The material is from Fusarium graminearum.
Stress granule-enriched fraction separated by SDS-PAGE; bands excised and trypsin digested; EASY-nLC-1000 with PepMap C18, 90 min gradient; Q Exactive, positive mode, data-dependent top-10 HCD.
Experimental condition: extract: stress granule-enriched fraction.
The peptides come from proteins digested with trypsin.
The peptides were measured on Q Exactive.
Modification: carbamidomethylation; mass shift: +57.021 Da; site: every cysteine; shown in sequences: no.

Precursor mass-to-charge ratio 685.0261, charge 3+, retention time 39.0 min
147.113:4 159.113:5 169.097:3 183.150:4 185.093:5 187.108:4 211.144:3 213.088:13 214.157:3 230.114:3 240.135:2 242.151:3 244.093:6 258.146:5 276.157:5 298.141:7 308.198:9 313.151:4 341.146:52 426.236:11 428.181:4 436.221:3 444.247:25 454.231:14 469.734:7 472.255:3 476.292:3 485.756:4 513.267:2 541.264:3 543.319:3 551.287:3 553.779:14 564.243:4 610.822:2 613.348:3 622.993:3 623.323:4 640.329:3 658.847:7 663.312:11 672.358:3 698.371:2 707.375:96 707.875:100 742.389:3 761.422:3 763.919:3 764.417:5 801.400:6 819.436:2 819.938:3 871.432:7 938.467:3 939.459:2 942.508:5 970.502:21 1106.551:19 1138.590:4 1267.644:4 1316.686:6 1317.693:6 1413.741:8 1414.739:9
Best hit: VSPDQLPPLPAHEEVPAEK, 99%
PTMs: none; Formula: C92H145N23O30; Calculated mass: 2052.0528 Da; Precursor error: +1.8 ppm; Cleavages seen: 12 of 18; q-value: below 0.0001; Observed mass: 2052.056 Da
Ion assignments:
147.11  y1
159.11  a2
169.10  b2-H2O
183.15  LP-CO internal
185.09  SP internal
187.11  b2
211.14  LP internal
213.09  PD internal
214.16  QL-CO internal
242.15  QL internal
244.09  DQ internal
258.15  y2-H2O
276.16  y2
298.14  PAE internal
308.20  LPP internal
341.15  PDQ internal
426.24  y4-H2O
428.18  SPDQ internal
444.25  y4
454.23  PDQL internal
469.73  y8++
476.29  PPLPA internal
543.32  y5
551.29  PDQLP internal
553.78  y10++
564.24  PAHEE internal
613.35  PPLPAH internal
622.99  y17+++
623.32  y17+++ iso1
640.33  b6
658.85  y12++
663.31  PAHEEV internal
672.36  y6
698.37  y13-H2O++
707.38  y13++
707.88  y13++ iso1
763.92  y14++
764.42  y14++ iso1
801.40  y7
819.44  y15-NH3++
819.94  y15-NH3++ iso1
938.47  y8
1106.55  y10
1316.69  y12
1317.69  y12 iso1
1413.74  y13
1414.74  y13 iso1